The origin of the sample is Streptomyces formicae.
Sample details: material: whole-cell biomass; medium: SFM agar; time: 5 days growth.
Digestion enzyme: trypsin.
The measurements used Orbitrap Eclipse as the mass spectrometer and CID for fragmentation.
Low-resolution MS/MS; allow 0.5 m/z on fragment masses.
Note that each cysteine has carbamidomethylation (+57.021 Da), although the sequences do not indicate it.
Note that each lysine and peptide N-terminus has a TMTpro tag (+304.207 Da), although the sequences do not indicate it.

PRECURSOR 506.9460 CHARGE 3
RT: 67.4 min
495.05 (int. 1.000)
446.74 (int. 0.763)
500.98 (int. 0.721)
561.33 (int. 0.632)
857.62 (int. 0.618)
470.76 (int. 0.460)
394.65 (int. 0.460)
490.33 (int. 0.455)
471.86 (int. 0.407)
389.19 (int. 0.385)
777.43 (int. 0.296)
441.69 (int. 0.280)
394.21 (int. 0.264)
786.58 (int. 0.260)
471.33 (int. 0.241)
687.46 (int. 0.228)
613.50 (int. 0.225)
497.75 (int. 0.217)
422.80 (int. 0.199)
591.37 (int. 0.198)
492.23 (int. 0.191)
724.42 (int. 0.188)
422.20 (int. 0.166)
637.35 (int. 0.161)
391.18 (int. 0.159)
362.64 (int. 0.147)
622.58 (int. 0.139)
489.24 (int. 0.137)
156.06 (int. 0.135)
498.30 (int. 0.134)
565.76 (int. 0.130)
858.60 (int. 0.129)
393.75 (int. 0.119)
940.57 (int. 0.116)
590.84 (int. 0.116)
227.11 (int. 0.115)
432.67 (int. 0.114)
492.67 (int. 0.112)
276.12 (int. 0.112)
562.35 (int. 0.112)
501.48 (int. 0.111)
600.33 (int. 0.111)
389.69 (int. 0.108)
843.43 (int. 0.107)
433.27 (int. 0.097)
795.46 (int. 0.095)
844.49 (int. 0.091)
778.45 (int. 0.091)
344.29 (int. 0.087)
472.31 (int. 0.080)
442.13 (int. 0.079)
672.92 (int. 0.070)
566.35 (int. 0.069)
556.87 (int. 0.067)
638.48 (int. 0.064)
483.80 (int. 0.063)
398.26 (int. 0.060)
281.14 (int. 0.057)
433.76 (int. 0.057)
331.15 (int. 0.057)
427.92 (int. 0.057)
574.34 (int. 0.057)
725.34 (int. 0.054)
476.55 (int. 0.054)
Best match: GAGAYGTFTLTR, confident, 99%
PTMs: only the fixed ones | Calculated monoisotopic mass: 1517.8163 Da | Explained intensity: 40% | Bonds covered: 8 of 11 | Order taken from the database: G1-A2, G3-A4, F8-T9
Peak identities:
276.12: y2
281.14: b4 2+
389.19: y3
391.18: b6 2+
398.26: y7 2+
433.27: b2
441.69: b7 2+
470.76: y8-H2O 2+
490.33: y4 or b3
500.98: precursor-H2O 3+
556.87: b9-H2O 2+
561.33: b4
562.35: b4 M+1
565.76: b9 2+
613.50: b10-H2O 2+
622.58: b10 2+
637.35: y5
638.48: y5 M+1
672.92: b11 2+
724.42: b5
725.34: b5 M+1
777.43: y7-H2O
778.45: y7-H2O M+1
795.46: y7